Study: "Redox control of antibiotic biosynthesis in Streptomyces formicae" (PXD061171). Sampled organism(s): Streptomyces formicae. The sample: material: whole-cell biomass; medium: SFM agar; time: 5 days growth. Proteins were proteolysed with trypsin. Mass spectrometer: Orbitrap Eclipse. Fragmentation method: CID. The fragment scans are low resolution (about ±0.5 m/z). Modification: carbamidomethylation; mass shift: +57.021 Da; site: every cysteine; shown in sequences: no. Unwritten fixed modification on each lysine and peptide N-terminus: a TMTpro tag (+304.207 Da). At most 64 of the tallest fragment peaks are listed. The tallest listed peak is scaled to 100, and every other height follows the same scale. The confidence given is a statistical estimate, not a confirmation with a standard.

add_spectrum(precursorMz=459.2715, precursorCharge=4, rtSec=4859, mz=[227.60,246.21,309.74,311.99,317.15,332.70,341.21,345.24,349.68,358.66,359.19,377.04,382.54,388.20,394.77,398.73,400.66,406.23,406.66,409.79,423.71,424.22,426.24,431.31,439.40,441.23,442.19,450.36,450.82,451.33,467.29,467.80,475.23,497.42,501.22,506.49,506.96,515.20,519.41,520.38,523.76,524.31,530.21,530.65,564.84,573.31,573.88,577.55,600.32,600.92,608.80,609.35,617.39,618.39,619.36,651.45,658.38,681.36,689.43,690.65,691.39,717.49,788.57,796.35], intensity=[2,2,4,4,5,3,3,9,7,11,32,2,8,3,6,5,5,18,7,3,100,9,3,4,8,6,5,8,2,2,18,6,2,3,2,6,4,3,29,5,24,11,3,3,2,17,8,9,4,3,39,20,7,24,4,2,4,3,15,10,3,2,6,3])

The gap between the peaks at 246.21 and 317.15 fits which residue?
Observed 70.94, residue mass 71.04, matched to alanine (A).

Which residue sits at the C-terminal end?
Arginine, i.e. R.

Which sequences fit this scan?
TLVAVLHDLNHAAR
Assignment confidence: confident, 99%

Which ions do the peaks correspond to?
608.80 → y11(2+)
519.41 → b2
618.39 → b3
523.76 → y9(2+)
467.29 → y8(2+)
406.23 → b1
573.31 → y10(2+)
689.43 → b4
345.24 → b4(2+)
577.55 → b8(2+)
382.54 → y10(3+)
788.57 → b5
317.15 → y3
520.38 → b2+i
398.73 → y7(2+)
658.38 → y12(2+)
619.36 → b3+i
796.35 → y7
681.36 → y6
246.21 → y2

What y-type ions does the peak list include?
y2, y3, y6, y7, y8, y9, y10, y11 and y12.